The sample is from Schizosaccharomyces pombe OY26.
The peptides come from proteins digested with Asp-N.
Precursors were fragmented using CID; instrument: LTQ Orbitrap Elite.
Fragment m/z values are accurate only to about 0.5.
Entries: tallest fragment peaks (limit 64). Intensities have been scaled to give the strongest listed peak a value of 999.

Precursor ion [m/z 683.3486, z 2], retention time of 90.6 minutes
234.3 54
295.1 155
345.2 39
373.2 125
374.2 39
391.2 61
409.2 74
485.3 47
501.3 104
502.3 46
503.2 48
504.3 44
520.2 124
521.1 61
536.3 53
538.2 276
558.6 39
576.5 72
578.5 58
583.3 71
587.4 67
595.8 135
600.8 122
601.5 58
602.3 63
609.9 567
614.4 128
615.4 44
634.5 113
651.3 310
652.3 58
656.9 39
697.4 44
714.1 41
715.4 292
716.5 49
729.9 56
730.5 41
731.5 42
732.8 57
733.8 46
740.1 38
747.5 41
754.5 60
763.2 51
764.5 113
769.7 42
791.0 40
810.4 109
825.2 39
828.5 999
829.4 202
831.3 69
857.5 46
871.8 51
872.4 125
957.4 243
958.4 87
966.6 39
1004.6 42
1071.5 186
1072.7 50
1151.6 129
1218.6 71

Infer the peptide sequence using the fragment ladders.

Precursor m/z = 683.3486, charge = 2+, neutral mass = 1364.683 Da.

In the y series, reading runs from the C-terminus and begins at water plus a proton (19.018):
y2 295.1: +276.1 = a gap, perhaps E + F, or E + M(+15.99), or L/I + Y
y3 409.2: +114.1 = N
y4 538.2: +129.0 = E
y5 651.3: +113.1 = L/I
y6 764.5: +113.2 = L/I
y8 966.6: +202.1 = a gap, perhaps A + M, or D + S, or T + T
y10 1151.6: +185.0 = a gap, perhaps A + N, or G + K/Q
The whole peptide (MH+) lies 214.1 above the last y ion, matching a gap, perhaps D + V, or L/I + T

From a start of one proton (1.007), the b ions read from the N-terminal end:
b(n) 501.3: +500.3 = residues not identified by this step
b(n) 602.3: +101.0 = T
b(n) 715.4: +113.1 = L/I
b(n) 828.5: +113.1 = L/I
b(n) 957.4: +128.9 = E
b(n) 1071.5: +114.1 = N
b(n) 1218.6: +147.1 = F
How far from the last b ion to MH+ minus water? 129.1 = E

b 501.3 plus y 966.6 differs from the neutral mass plus two protons by 101.2 = T

From these steps alone: (214.1 Da)(185.0 Da)TTLLENFE. I and L are not distinguished.

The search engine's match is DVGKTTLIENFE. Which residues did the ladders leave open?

DV accounts for the 214.1 gap (calc. 214.095).
GK accounts for the 185.0 gap (calc. 185.116).
Total: 1364.682 Da calculated, 1364.683 Da from the precursor.

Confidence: 0.99
Peak labels:
y2: 295.1
y3: 409.2
y4: 538.2
y5: 651.3
y6: 764.5
y8: 966.6
y10: 1151.6
b5: 501.3
b6: 602.3
b7: 715.4
b8: 828.5
b9: 957.4
b10: 1071.5
b11: 1218.6
b11^2+: 609.9
y3-H2O: 391.2
y4-H2O: 520.2
b7-H2O: 697.4
b8-H2O: 810.4
b5 isotope: 502.3
y5 isotope: 652.3
b7 isotope: 716.5
b8 isotope: 829.4
b9 isotope: 958.4